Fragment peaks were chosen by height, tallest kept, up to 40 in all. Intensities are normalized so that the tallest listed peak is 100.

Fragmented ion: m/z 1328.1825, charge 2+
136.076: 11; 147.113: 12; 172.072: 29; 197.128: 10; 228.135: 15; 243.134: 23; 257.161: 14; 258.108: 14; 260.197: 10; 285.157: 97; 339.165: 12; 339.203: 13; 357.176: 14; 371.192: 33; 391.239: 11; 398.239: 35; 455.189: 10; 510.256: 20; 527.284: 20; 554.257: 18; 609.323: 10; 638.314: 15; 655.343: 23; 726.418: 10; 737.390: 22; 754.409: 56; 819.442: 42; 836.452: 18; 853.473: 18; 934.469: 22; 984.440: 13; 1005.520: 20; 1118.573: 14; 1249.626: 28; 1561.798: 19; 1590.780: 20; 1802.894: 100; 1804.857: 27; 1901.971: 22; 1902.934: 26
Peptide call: NGLLEQVVPDQNVMLADWLEMLK [0.99]
Modifications: none
Chemical formula: C118H191N29O36S2
Calculated monoisotopic mass: 2654.3448 Da
Matched intensity: 87%
Backbone bonds with an ion: 16 of 22
Protein's organism: Bacillus subtilis
Neutral mass: 2654.350 Da
Annotation: 1802.89 (y15) | 285.16 (b3) | 754.41 (b7) | 819.44 (y6) | 398.24 (b4) | 371.19 (internal LEQ) | 172.07 (b2) | 1249.63 (y10) | 243.13 (internal LE) | 655.34 (b6) | 1901.97 (y16) | 737.39 (b7-17) | 934.47 (y7) | 1005.52 (y8) | 510.26 (b5-17) | 1590.78 (y13) | 527.28 (b5) | 853.47 (b8) | 836.45 (b8-17) | 554.26 (internal PDQNV) | 228.14 (internal QV) | 638.31 (b6-17) | 357.18 (internal EQV) | 257.16 (a3) | 1118.57 (y9) | 258.11 (internal EQ) | 339.17 (internal EQV-18) | 147.11 (y1) | 391.24 (y3) | 260.20 (y2) | 197.13 (internal VP) | 726.42 (a7) | 455.19 (internal PDQN)

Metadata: The specimen is from Bacillus subtilis subsp. subtilis str. 168. Sample conditions: strain: 168. For digestion, trypsin was used. The peptides were measured on Q Exactive.